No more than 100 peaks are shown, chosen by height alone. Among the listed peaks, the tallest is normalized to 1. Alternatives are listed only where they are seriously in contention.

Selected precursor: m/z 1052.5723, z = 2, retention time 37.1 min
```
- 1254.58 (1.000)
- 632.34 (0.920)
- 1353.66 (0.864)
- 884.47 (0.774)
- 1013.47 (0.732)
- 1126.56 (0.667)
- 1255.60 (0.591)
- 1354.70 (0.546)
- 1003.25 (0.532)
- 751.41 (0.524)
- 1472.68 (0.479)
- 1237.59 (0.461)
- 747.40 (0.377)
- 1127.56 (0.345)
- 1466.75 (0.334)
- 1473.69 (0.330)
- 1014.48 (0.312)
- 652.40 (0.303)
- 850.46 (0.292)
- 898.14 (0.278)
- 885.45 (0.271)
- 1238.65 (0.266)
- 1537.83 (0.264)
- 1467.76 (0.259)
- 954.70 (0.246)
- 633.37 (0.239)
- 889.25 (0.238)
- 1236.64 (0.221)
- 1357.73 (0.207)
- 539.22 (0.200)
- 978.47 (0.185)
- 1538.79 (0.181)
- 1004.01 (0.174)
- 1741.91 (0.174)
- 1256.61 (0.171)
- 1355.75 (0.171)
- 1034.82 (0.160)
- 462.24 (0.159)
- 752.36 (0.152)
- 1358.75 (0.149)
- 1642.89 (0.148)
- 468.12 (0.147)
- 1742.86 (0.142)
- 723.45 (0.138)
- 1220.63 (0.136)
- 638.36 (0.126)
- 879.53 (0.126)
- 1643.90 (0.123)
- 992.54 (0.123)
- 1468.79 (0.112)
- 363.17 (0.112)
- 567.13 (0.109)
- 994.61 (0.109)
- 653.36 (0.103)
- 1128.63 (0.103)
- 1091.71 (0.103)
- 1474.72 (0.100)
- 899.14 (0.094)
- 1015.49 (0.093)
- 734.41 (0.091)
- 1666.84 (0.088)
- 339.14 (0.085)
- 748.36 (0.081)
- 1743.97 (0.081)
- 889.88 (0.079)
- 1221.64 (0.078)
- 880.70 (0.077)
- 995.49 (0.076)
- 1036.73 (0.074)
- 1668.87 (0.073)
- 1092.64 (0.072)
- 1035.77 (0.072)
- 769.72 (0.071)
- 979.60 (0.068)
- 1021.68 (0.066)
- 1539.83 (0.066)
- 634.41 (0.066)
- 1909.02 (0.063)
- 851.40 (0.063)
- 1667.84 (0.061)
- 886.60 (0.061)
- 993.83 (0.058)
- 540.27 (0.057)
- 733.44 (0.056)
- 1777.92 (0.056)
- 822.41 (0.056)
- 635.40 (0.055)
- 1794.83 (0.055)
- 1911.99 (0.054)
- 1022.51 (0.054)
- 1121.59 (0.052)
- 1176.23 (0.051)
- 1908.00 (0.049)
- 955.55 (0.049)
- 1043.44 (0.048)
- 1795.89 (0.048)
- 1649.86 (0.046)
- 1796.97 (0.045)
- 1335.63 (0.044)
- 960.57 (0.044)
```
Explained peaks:
y3: 363.17
y4: 462.24
y6: 632.34
y7: 747.40
y8: 884.47
y9: 1013.47
y10: 1126.56
y11: 1254.58
y12: 1353.66
y13: 1466.75
y14: 1537.83
y15: 1666.84
y16: 1794.83
y16²⁺: 898.14
y17: 1908.00
y17²⁺: 954.70
y18²⁺: 1003.25
b6: 638.36
b7: 751.41
b8: 850.46
b9: 978.47
b10: 1091.71
b11: 1220.63
b12: 1357.73
b13: 1472.68
b15: 1642.89
b16: 1741.91
y11-H2O: 1236.64
y11-NH3: 1237.59
y12-H2O: 1335.63
y15-NH3: 1649.86
y16-NH3: 1777.92
b7-H2O: 733.44
b7-NH3: 734.41
b9-H2O: 960.57
b18-H2O: 1911.99
a5: 539.22
a7: 723.45
a8: 822.41
y6+i: 633.37
y7+i: 748.36
b7+i: 752.36
b8+i: 851.40
y8+i: 885.45
b9+i: 979.60
y9+i: 1014.48
b10+i: 1092.64
y10+i: 1127.56
b11+i: 1221.64
y11-NH3+i: 1238.65
y11+i: 1255.60
y12+i: 1354.70
b12+i: 1358.75
y13+i: 1467.76
b13+i: 1473.69
y14+i: 1538.79
b15+i: 1643.90
y15+i: 1667.84
b16+i: 1742.86
y16+i: 1795.89
y17+i: 1909.02
Proposed peptide: VPIQEALVQLEHDGIVSTR, high, 99%
Calculated mass: 2103.1324 Da
Mass error: -1.1 ppm
Matched intensity: 80%
Bonds covered: 15 of 18
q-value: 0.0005
From protein: Uncharacterized HTH-type transcriptional regulator Rv0043c (Rv0043c, P9WMG9)
Organism: Mycobacterium tuberculosis
Order not shown by the fragments: G14-I15, S17-R19

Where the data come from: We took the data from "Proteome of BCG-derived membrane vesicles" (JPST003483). Organism of origin: Mycobacterium tuberculosis variant bovis BCG. Experimental condition: strain: BCG; material: membrane vesicles; extract: SDS-PAGE in-gel tryptic digest. The digestion used trypsin. These spectra were measured on LTQ Orbitrap Velos Pro. Fragment masses are of low resolution, good to about 0.5 m/z.